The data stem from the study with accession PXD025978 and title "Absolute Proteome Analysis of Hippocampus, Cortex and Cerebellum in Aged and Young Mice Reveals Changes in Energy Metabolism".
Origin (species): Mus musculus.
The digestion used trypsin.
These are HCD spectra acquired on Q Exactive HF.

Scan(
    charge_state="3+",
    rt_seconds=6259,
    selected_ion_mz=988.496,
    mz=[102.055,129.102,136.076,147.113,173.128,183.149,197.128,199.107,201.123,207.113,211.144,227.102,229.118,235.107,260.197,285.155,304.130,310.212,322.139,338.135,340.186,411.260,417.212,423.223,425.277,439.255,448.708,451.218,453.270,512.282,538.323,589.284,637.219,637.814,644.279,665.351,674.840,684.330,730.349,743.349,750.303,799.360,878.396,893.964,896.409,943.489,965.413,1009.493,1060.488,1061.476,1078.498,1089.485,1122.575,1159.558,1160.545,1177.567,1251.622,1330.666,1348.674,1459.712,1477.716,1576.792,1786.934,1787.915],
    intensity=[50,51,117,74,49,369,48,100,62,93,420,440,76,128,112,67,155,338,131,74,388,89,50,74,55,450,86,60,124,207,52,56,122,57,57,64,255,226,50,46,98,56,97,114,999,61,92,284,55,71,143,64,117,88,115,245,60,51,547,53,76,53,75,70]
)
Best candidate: YASICQQNGIVPIVEPEILPDGDHDLK
How sure: 99%
Formula: C131H207N33O43S
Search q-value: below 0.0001
Order not shown by the fragments: Y1-A2, I4-G9, P12-I13, G22-D23, H24-D25
What each peak is:
y1 +K	147.11
y2 +L	260.20
y4 +HD	512.28
y6 +GD	684.33
y7 +D	799.36
y8 +P	896.41
y8^2	448.71
y9 +L	1009.49
y10 +I	1122.58
y11 +E	1251.62
y12 +P	1348.67
y12^2	674.84
y13 +E	1477.72
y14 +V	1576.79
y16 +PI	1786.93
y16^2	893.96
y17^2 +V	943.49
b2 +YA	235.11
b3 +S	322.14
b9	965.41
b10 +I	1078.50
b11 +V	1177.57
y1-18	129.10
y8-18	878.40
y12-18	1330.67
y13-18	1459.71
y13-18^2	730.35
b3-18	304.13
b4-18	417.21
b10-18	1060.49
b10-17	1061.48
b11-18	1159.56
b11-17	1160.55
a2	207.11
internal SI-28	173.13
internal PI-28	183.15
internal VP	197.13
internal EP-28	199.11
internal SI	201.12
internal PI	211.14
internal EP	227.10
internal VE	229.12
internal NGI	285.16
internal IVP	310.21
internal PEI	340.19
internal PIVE	439.26
internal PEIL	453.27
internal PDGDHD	637.22
internal PIVEPE	665.35
imm E	102.06
imm Y	136.08